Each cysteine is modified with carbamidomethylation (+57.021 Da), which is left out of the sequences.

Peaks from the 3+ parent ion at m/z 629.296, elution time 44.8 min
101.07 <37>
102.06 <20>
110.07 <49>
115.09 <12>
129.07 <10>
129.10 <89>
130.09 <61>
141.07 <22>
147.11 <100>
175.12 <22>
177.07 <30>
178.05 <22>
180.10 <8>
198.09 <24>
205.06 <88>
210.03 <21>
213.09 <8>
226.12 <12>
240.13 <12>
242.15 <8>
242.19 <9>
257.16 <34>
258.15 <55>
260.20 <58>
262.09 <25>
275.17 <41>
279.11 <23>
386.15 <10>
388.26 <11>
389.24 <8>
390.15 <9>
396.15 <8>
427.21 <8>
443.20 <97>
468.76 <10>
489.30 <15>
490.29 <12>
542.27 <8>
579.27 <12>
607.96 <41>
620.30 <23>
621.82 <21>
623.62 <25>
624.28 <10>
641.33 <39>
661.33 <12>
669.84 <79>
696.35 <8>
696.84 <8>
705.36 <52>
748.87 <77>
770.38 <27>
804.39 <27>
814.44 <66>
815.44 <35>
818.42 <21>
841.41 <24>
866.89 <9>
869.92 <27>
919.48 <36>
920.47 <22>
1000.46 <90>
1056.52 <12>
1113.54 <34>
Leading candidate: M[+15.9949]GGQSAGPQHTEAETIQK
Conf.: 0.99
Elemental formula: C76H124N24O30S
Matched intensity: 64%
Backbone bonds with an ion: 14 of 17
Measured neutral mass: 1884.866 Da
Order taken from the database: P8-Q9, E12-E14
Ions assigned:
101.07 <37> = imm(Q)
102.06 <20> = imm(E)
110.07 <49> = imm(H)
115.09 <12> = none
129.07 <10> = internal AG
129.10 <89> = y1-18
130.09 <61> = y1-17
141.07 <22> = b2-64
147.11 <100> = y1
175.12 <22> = none
177.07 <30> = a2
178.05 <22> = none
180.10 <8> = none
198.09 <24> = b3-64
205.06 <88> = b2
210.03 <21> = none
213.09 <8> = none
226.12 <12> = internal PQ
240.13 <12> = none
242.15 <8> = internal IQ
242.19 <9> = none
257.16 <34> = y2-18
258.15 <55> = y2-17
260.20 <58> = none
262.09 <25> = b3
275.17 <41> = y2
279.11 <23> = none
386.15 <10> = none
388.26 <11> = y3
389.24 <8> = none
390.15 <9> = b4
396.15 <8> = none
427.21 <8> = none
443.20 <97> = none
468.76 <10> = none
489.30 <15> = y4
490.29 <12> = none
542.27 <8> = y15^3
579.27 <12> = none
607.96 <41> = prec-64^3
620.30 <23> = none
621.82 <21> = none
623.62 <25> = prec-17^3
624.28 <10> = none
641.33 <39> = y11^2
661.33 <12> = y12-17^2
669.84 <79> = y12^2
696.35 <8> = y13-18^2
696.84 <8> = y13-17^2
705.36 <52> = y13^2
748.87 <77> = y14^2
770.38 <27> = none
804.39 <27> = y15-17^2
814.44 <66> = none
815.44 <35> = none
818.42 <21> = y7
841.41 <24> = y16^2
866.89 <9> = none
869.92 <27> = y17^2
919.48 <36> = y8
920.47 <22> = none
1000.46 <90> = none
1056.52 <12> = y9
1113.54 <34> = none

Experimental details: In terms of species, the sample is from Homo sapiens. Fragmentation technique: HCD.